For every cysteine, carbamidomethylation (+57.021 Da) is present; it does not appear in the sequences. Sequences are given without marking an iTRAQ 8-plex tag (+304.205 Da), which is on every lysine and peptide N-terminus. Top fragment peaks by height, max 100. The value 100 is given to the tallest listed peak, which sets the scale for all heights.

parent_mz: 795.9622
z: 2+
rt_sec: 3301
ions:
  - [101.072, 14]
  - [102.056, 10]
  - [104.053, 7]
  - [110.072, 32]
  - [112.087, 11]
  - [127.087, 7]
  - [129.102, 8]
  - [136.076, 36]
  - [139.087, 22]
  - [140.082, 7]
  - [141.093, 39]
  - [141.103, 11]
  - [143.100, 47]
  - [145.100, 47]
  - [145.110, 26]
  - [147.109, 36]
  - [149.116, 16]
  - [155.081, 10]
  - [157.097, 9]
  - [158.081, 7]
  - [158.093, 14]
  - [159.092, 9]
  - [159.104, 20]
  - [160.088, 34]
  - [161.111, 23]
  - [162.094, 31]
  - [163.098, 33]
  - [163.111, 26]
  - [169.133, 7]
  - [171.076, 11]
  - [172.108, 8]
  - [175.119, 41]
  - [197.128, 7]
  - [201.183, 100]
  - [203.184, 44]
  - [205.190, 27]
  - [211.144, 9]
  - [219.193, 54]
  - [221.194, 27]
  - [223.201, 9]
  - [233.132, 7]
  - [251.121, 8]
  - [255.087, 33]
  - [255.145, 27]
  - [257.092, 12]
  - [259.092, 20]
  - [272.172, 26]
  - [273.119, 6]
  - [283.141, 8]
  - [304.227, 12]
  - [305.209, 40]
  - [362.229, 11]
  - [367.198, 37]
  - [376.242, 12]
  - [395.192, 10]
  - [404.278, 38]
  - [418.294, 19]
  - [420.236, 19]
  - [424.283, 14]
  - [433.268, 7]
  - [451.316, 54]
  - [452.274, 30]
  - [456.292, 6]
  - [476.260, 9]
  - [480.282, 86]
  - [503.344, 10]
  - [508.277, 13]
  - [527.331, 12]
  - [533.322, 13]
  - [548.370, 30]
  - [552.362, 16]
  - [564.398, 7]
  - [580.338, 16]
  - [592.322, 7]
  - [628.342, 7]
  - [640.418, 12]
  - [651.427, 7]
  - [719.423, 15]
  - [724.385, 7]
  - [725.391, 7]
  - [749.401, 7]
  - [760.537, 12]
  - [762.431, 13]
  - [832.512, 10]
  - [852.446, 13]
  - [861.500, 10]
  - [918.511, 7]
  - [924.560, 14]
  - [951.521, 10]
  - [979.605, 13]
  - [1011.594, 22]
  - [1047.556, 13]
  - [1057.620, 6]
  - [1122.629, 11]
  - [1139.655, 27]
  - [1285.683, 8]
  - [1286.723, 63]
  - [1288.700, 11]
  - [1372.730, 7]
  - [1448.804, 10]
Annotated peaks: 175.119 is y1 +R | 272.172 is y2 +P | 456.292 is y4 +AL | 527.331 is y5 +A | 640.418 is y6 +L | 924.560 is y9 +GQV | 1011.594 is y10 +S | 1139.655 is y11 +Q | 452.274 is b1 +F | 580.338 is b2 +Q | 724.385 is b4 +SG | 852.446 is b5 +Q | 951.521 is b6 +V | 158.093 is y1-NH3 | 255.145 is y2-NH3 | 1122.629 is y11-NH3 | 424.283 is a1 | 101.072 is imm. Q | 112.087 is imm. R-NH3
Likeliest peptide: FQSGQVLAALPR (99%)
Chemical formula: C65[13C]7H119N20[15N]O19
Calculated mass: 1589.9196 Da
Precursor error: -6.1 ppm
Matched intensity: 17%
Cleavages seen: 10 of 11
From protein: Carboxypeptidase B2 (CPB2, Q96IY4)
Residues: 23-34
Precursor neutral mass: 1589.910 Da
Peptide ends: one end was not made by the enzyme
Order taken from the database: A9-L10

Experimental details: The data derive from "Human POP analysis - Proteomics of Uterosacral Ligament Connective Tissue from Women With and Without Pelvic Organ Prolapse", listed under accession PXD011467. The sample was sourced from Homo sapiens. Recorded for this sample: material: uterosacral ligament connective tissue. The protease here was trypsin. Recorded on Q Exactive.